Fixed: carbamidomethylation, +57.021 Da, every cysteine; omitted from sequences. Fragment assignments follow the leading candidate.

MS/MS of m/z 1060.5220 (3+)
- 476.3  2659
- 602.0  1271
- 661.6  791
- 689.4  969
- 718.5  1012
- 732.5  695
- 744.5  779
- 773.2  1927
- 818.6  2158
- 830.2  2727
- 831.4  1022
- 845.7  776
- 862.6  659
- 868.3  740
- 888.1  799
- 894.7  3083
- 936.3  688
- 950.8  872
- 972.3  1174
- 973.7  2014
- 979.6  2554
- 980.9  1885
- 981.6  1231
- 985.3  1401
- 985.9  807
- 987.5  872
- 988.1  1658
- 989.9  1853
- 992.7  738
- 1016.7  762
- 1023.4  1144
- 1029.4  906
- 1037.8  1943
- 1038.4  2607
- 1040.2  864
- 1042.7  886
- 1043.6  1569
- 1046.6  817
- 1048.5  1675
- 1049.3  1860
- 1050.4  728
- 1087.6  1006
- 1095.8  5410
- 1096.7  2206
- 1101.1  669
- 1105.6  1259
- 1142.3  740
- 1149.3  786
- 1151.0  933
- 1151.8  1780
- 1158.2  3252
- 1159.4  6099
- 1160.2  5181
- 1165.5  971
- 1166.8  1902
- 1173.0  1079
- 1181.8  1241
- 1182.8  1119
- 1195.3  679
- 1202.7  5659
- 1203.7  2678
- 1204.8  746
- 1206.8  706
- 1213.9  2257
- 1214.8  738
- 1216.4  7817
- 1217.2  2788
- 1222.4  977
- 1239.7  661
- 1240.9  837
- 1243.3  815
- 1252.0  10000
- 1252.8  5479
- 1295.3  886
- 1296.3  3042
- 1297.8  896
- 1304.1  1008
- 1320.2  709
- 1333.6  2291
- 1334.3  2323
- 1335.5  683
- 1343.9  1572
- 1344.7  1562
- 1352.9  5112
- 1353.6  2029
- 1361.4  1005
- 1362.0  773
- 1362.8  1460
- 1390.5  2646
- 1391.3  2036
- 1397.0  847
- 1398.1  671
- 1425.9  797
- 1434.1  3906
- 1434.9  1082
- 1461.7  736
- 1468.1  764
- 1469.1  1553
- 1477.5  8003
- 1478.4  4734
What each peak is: 476.3: y4; 602.0: y11++; 689.4: y6; 732.5: b7-NH3; 773.2: y13++; 818.6: y7 or b14++; 830.2: y14++; 862.6: b8; 894.7: y15++; 987.5: y16++; 1038.4: y17++ or b17++; 1095.8: y18++; 1105.6: y10 or b10; 1159.4: y19++; 1181.8: b20++; 1202.7: y11; 1203.7: y11 M+1; 1206.8: b11; 1216.4: y20++; 1252.0: y21++; 1352.9: b23++; 1390.5: y23++; 1434.1: y24++; 1477.5: y25++
Matches:
#1 LLSSNYALQDTWENRWPSTVENVPFGR (0.99)
PTMs: none
Chemical formula: C143H211N39O44
Calculated monoisotopic mass: 3178.5472 Da
Share of listed intensity explained: 43%
Bonds covered: 15 of 26
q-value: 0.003
Cleavage: one end was not made by the enzyme
Residues whose order the peaks leave open: N5-Y6, D10-T11, R15-W16, P17-V20, N22-V23, P24-R27

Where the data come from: The specimen is from Magallana gigas. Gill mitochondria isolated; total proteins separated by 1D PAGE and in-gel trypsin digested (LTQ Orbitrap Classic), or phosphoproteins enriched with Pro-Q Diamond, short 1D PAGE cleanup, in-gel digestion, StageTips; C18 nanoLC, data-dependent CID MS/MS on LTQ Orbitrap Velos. Sample conditions: material: gill mitochondria; extract: phosphoprotein-enriched mitochondrial proteins. The peptides come from proteins digested with trypsin. Fragment tolerance: 0.5 m/z.